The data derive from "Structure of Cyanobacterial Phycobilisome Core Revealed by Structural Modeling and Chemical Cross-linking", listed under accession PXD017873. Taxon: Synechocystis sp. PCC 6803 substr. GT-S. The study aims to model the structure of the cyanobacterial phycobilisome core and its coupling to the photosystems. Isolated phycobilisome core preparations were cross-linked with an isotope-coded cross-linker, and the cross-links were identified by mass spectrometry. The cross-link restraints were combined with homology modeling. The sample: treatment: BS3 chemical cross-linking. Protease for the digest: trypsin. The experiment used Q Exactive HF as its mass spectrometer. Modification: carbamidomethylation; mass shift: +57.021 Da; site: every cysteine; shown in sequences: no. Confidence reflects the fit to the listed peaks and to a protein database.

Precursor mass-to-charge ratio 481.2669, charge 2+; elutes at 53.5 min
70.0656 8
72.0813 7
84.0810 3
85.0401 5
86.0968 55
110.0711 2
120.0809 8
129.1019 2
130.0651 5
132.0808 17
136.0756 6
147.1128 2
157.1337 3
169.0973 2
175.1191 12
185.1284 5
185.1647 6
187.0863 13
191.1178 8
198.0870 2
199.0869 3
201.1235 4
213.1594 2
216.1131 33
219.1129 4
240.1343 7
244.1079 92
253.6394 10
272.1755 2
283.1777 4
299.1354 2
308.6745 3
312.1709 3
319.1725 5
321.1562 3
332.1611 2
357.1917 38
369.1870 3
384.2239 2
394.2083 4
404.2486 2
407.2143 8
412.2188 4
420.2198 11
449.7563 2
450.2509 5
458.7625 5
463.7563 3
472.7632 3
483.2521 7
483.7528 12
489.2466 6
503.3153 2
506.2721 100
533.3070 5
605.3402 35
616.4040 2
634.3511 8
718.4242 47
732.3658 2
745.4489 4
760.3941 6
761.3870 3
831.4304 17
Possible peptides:
  GWLVPAYR (strong)
Calculated mass: 960.5181 Da
Bond coverage: 4 of 7
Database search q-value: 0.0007
Order not shown by the fragments: G1-W2, P5-Y7
Matched peaks:
  506.2721 y4
  244.1079 b2
  86.0968 imm(L/I)
  718.4242 y6
  357.1917 b3
  605.3402 y5
  216.1131 a2
  175.1191 y1
  253.6394 y4^2
  70.0656 imm(P)
  72.0813 imm(V)
  489.2466 y4-17
  185.1647 LV-28 internal
  136.0756 imm(Y)
  321.1562 y2-17
  213.1594 LV internal
  169.0973 PA internal
  332.1611 PAY internal